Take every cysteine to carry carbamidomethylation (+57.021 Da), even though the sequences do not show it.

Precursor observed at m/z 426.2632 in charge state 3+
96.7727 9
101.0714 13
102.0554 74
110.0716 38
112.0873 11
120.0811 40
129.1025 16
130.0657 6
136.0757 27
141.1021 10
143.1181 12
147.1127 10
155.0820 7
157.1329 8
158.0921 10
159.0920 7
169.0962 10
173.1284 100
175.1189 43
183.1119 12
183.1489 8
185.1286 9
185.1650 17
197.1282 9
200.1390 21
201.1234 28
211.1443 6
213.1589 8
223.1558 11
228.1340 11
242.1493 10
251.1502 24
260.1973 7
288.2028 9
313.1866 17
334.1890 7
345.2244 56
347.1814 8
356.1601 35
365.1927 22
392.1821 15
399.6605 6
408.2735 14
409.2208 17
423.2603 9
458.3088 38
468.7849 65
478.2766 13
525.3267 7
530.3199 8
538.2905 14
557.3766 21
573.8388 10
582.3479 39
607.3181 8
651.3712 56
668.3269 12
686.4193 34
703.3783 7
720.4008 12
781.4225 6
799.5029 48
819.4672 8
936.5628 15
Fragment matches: {"y1": 175.1189, "y2": 288.2028, "y3": 345.2244, "y4": 458.3088, "y5": 557.3766, "y6": 686.4193, "y7": 799.5029, "y8": 936.5628, "y8++": 468.7849, "y9++": 525.3267, "y10++": 582.3479, "b2": 228.1340, "b4": 478.2766, "b6": 720.4008, "b7": 819.4672, "y1-NH3": 158.0921, "y10-NH3++": 573.8388, "b6-NH3": 703.3783, "a2": 200.1390, "int(NLH)": 365.1927, "immonium E": 102.0554, "immonium H": 110.0716, "immonium R-NH3": 112.0873}
Match: INLHLEVLGLR (99%)
Modified residues: none; Error: +1.1 ppm; Matched intensity: 48%; Order not shown by the fragments: none

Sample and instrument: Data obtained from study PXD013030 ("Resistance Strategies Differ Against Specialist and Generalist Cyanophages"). Recorded for this sample: organism: Synechococcus; treatment: cyanophage infection. The protein sample was treated with trypsin for digestion. Mass spectrometer: Q Exactive. Fragmentation method: HCD.